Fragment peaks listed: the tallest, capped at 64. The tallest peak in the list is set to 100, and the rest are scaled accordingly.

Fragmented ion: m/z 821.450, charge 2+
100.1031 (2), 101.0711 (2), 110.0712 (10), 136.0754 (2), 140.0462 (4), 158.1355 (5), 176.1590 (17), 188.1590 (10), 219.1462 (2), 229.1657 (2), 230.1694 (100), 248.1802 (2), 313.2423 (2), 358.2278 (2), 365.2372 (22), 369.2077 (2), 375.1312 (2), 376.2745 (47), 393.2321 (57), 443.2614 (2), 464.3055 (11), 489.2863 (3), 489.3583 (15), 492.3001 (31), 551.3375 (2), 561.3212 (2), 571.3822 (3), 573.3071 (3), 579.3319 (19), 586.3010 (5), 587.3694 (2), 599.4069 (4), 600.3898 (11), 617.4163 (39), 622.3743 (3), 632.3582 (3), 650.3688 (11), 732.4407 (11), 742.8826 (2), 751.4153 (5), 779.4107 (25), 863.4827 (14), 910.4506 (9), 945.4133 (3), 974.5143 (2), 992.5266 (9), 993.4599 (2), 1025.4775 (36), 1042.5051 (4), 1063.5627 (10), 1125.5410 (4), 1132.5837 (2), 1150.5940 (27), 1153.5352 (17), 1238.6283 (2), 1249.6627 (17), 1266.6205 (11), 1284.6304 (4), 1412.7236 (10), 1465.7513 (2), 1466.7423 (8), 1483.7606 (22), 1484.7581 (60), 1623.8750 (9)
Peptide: [TMT6plex]-YVSAEMDQLK[TMT6plex]
How sure: firm, 99%
Next best: n/a
Modifications: a TMT 6/10/11-plex tag on the N-terminus and a TMT 6/10/11-plex tag on K10 | Elemental formula: C67[13C]8H122N14[15N]2O22S | Calculated mass: 1640.8849 Da | Protein match: Dynein heavy chain, cytoplasmic (NEMVEDRAFT_v1g241316, A7RXA1) | Location: 2172-2181 | Organism: Nematostella vectensis | Residues the ladder does not order: none
Marked peaks: 230.1694 is intact tag, 393.2321 is b1, 376.2745 is y1, 617.4163 is y3, 1025.4775 is b7, 492.3001 is b2, 1150.5940 is y8, 779.4107 is b5, 365.2372 is a1, 579.3319 is b3, 1249.6627 is y9, 1153.5352 is b8, 489.3583 is y2, 863.4827 is y5, 650.3688 is b4, 732.4407 is y4, 600.3898 is y3-17, 464.3055 is a2, 1266.6205 is b9, 1063.5627 is y7, 910.4506 is b6, 992.5266 is y6, 751.4153 is a5, 1125.5410 is a8, 599.4069 is y3-18, 622.3743 is a4, 632.3582 is b4-18, 551.3375 is a3, 561.3212 is b3-18, 974.5143 is y6-18, 1132.5837 is y8-18, 1238.6283 is a9, 136.0754 is immonium Y, 101.0711 is immonium Q, 375.1312 is internal-MDQ

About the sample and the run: The sample was sourced from Nematostella vectensis. The sample: material: decellularized mesoglea (extracellular matrix). Protease: trypsin. The data come from Q Exactive.